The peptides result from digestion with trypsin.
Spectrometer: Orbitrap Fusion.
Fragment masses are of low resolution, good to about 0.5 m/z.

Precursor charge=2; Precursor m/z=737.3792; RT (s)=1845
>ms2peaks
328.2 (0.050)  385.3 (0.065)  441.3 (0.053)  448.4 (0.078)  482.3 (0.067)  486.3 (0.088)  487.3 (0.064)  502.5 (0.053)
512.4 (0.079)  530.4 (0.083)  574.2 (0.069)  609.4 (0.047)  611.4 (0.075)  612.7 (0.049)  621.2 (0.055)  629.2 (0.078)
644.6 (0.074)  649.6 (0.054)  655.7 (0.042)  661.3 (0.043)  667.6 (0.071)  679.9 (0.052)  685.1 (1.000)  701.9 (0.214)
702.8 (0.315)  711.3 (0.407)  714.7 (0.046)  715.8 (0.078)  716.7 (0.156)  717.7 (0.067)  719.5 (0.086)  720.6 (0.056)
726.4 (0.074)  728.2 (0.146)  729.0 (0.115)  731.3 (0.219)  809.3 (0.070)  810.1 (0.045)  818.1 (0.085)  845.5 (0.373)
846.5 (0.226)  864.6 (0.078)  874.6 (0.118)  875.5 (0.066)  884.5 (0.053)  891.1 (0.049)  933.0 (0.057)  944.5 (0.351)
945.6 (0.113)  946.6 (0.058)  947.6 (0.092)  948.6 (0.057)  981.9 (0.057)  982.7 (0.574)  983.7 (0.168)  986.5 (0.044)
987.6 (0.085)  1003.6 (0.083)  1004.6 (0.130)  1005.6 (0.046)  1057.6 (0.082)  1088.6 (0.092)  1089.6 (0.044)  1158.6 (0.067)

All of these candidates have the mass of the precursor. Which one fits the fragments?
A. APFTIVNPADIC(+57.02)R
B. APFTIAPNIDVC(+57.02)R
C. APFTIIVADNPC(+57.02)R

Select A (APFTIVNPADIC(+57.02)R). Series b and y, matched ions: 9 for A, 5 for B and 6 for C.

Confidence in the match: 0.99
Fragment assignments:
845.5,y7
944.5,y8
846.5,y7 iso1
731.3,y6
701.9,y12++
945.6,y8 iso1
530.4,b5
1057.6,y9
512.4,b5-H2O
448.4,y3
611.4,b6-H2O
726.4,b7-NH3
1158.6,y10
502.5,a5